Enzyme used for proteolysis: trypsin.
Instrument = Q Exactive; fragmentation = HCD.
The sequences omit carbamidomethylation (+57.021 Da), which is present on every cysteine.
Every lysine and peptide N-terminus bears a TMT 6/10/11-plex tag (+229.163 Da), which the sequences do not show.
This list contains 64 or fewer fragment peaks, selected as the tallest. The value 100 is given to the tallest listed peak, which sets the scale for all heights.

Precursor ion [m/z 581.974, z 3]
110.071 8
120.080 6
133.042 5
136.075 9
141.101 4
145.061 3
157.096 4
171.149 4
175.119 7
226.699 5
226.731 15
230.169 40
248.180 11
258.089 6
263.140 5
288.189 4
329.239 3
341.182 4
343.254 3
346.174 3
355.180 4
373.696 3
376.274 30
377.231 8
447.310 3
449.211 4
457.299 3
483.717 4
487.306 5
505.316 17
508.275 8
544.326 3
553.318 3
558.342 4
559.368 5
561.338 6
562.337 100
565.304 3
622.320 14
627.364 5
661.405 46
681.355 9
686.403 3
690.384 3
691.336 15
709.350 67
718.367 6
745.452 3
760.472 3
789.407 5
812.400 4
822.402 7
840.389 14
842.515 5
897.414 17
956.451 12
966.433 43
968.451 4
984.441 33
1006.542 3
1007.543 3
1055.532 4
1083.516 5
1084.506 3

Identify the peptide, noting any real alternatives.
FMGGSMGSVVGEK (99%)

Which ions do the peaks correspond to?
120.080 (imm(F)); 145.061 (int(GS)); 157.096 (int(VG)); 230.169 (cleaved tag); 376.274 (y1); 487.306 (y2-18); 505.316 (y2); 508.275 (b2); 544.326 (y3-18); 562.337 (y3); 565.304 (b3); 622.320 (b4); 661.405 (y4); 681.355 (a5); 691.336 (b5-18); 709.350 (b5); 760.472 (y5); 812.400 (a6); 840.389 (b6); 897.414 (b7); 956.451 (a8); 966.433 (b8-18); 984.441 (b8); 1083.516 (b9); 1084.506 (b9 isotope)

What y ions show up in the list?
y1, y2, y3, y4 and y5.

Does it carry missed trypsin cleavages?
There are none.

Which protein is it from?
Acetyl-coenzyme A carboxylase carboxyl transferase subunit beta, chloroplastic (accD, P56765), residues 331 to 343.

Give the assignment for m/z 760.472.
The ion observed at m/z 760.472 is y5. It represents the last 5 residues (VVGEK), charge 1+.